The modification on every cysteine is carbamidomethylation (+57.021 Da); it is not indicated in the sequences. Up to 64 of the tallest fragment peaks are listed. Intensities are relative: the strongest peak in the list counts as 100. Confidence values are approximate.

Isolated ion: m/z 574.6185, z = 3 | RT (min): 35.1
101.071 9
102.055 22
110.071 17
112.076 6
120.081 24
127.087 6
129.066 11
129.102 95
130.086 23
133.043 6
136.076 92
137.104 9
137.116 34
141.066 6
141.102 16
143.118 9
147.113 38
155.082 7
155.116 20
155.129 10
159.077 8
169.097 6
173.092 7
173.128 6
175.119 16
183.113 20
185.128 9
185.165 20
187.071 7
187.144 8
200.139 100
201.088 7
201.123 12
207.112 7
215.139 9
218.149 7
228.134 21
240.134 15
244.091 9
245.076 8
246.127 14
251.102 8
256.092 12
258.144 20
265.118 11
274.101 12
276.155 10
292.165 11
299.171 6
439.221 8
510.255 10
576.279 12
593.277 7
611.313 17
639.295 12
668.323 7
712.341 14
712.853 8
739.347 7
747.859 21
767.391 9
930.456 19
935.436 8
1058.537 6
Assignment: NIASDYKYKEAYEK
Posterior probability: 99%
Mods: none; Chemical formula: C78H116N18O26; Matched intensity: 60%; Order taken from the database: N1-I2, S4-D5, Y6-K7
Fragment matches: 147.113 = y(1), 276.155 = y(2), 439.221 = y(3), 510.255 = y(4), 639.295 = y(5), 767.391 = y(6), 930.456 = y(7), 611.313 = y(9)^2, 712.341 = y(11)^2, 747.859 = y(12)^2, 228.134 = b(2), 299.171 = b(3), 129.102 = y(1)-H2O, 130.086 = y(1)-NH3, 258.144 = y(2)-H2O, 739.347 = y(12)-NH3^2, 200.139 = a(2), 141.066 = internal-AS-H2O, 159.077 = internal-AS, 173.092 = internal-EA-CO, 185.128 = internal-IA, 201.088 = internal-EA, 256.092 = internal-ASD-H2O, 274.101 = internal-ASD, 292.165 = internal-YK, 102.055 = Imm-E, 136.076 = Imm-Y

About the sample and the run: The sample was sourced from Homo sapiens. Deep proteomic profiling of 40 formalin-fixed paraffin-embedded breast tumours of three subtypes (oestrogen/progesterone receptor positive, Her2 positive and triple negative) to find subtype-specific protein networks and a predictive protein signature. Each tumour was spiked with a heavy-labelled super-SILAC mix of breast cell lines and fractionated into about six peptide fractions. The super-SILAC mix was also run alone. Conditions of this sample: material: breast tumour tissue (FFPE) spiked with super-SILAC mix. Proteins were proteolysed with trypsin. Tandem mass spectra were obtained by HCD.